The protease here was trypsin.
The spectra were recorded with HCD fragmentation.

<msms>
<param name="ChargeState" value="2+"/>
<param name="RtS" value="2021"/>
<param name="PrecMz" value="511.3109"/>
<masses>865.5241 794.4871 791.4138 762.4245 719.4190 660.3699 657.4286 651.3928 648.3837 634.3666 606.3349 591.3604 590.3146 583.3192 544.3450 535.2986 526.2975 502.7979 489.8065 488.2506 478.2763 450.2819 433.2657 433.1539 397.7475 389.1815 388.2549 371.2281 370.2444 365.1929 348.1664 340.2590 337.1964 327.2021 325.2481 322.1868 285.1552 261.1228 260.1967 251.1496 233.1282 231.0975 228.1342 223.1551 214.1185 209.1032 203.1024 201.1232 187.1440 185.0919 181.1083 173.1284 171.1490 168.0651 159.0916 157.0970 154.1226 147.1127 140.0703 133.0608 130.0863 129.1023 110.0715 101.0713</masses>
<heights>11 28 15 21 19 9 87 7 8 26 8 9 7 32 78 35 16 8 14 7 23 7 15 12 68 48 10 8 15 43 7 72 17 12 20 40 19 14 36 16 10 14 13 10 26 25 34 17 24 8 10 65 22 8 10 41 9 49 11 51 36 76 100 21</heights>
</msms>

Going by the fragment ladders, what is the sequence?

Precursor at m/z 511.3109 and 2+, hence neutral mass 1020.607 Da.

Reading the y ions from the C-terminus, with water plus a proton (19.018) as the start:
y1 147.1127: +128.0949 = K
y2 260.1967: +113.0840 = L/I
y3 388.2549: +128.0582 = Q
y? 544.3450: +156.0901 = a gap that may be R, or G + V (this step gives no order)
y? 657.4286: +113.0836 = L/I
y? 794.4871: +137.0585 = H
y? 865.5241: +71.0370 = A
Last y -> MH+ (whole peptide): 156.09 = a gap that may be R, or G + V (this step gives no order)

The b ions, taken from the N-terminus, build up from a proton (1.007):
b? 157.0970: +156.0897 = a gap that may be R, or G + V (this step gives no order)
b? 228.1342: +71.0372 = A
b? 365.1929: +137.0587 = H
b? 478.2763: +113.0834 = L/I
b? 535.2986: +57.0223 = G
b? 634.3666: +99.0680 = V
b? 762.4245: +128.0579 = Q
Taking water and the last b ion from MH+ leaves 241.18 = a gap that may be K + L/I (this step gives no order)

From these steps alone: [156.0897 Da]AHLGVQLK. Any L could be I.

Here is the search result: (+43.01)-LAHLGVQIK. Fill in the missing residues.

(+43.01)-L accounts for the 156.0897 gap (calc. 156.090).
Peptide mass: 1020.608 Da (calculated).

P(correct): 90%
Fragment ions: 101.0713 (immonium Q); 110.0715 (immonium H); 129.1023 (a1); 130.0863 (y1-NH3); 147.1127 (y1); 157.0970 (b1); 181.1083 (internal AH-CO); 209.1032 (internal AH); 223.1551 (internal HL-CO); 228.1342 (b2); 251.1496 (internal HL); 260.1967 (y2); 285.1552 (internal GVQ); 322.1868 (internal AHL); 337.1964 (a3); 365.1929 (b3); 370.2444 (y3-H2O); 371.2281 (y3-NH3); 388.2549 (y3); 397.7475 (y7++); 433.2657 (y8++); 450.2819 (a4); 478.2763 (b4); 502.7979 (precursor-NH3++); 535.2986 (b5); 544.3450 (y5); 634.3666 (b6); 657.4286 (y6); 762.4245 (b7); 794.4871 (y7); 865.5241 (y8)